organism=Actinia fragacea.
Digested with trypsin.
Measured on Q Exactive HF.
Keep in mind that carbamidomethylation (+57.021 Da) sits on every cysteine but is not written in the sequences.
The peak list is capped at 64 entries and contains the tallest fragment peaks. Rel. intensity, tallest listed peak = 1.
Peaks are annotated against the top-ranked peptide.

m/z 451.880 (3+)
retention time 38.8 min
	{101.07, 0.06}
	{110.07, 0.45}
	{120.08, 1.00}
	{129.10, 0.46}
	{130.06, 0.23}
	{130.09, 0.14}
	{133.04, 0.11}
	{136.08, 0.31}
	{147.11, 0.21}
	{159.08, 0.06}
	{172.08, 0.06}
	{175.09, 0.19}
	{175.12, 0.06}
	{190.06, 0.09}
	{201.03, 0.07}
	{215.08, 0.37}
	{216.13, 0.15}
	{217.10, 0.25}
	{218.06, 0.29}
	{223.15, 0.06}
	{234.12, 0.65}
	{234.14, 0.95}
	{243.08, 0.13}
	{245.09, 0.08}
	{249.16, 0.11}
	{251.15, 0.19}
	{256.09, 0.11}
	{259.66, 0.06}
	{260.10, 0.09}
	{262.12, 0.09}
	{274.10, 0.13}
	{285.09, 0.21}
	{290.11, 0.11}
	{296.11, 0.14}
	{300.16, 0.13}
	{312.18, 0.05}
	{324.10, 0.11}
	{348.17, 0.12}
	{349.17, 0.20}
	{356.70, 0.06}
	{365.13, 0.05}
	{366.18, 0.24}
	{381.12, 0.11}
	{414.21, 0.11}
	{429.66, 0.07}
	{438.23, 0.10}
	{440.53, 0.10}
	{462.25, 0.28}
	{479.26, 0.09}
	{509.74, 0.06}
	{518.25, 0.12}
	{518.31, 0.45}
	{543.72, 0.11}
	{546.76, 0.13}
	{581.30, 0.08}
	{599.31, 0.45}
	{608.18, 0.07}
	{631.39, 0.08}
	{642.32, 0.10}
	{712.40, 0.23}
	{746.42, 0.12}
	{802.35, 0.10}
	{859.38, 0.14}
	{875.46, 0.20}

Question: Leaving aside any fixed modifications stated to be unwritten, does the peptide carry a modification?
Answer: No reportable modification.

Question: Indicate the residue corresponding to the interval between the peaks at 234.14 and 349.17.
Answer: Delta = 115.03; match: aspartate (D) (residue mass 115.03).

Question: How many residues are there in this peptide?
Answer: The peptide has 11 residues.

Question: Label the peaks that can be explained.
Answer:
110.07,imm(H)
120.08,imm(F)
129.10,y1-H2O
130.09,y1-NH3
133.04,imm(C(cam))
136.08,imm(Y)
147.11,y1
175.09,y3 2+
190.06,internal GC-CO
216.13,y2-H2O
218.06,internal GC
223.15,internal IH-CO
234.12,a2
234.14,y2
245.09,b2-NH3
251.15,internal IH
262.12,b2
296.11,internal CY-CO
300.16,y5 2+
324.10,internal CY
349.17,y3
356.70,y6 2+
365.13,internal FGC
366.18,internal HID
381.12,internal GCY
414.21,internal YIH
438.23,y7 2+
462.25,y4
479.26,internal IHID
509.74,y8-NH3 2+
518.25,y8 2+
546.76,y9 2+
581.30,y5-H2O
599.31,y5
712.40,y6
875.46,y7

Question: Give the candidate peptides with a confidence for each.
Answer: NFGCYIHIDSK
Reliability: 0.99

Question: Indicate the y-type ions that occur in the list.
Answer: y1, y2, y3, y4, y5, y6, y7, y8 and y9.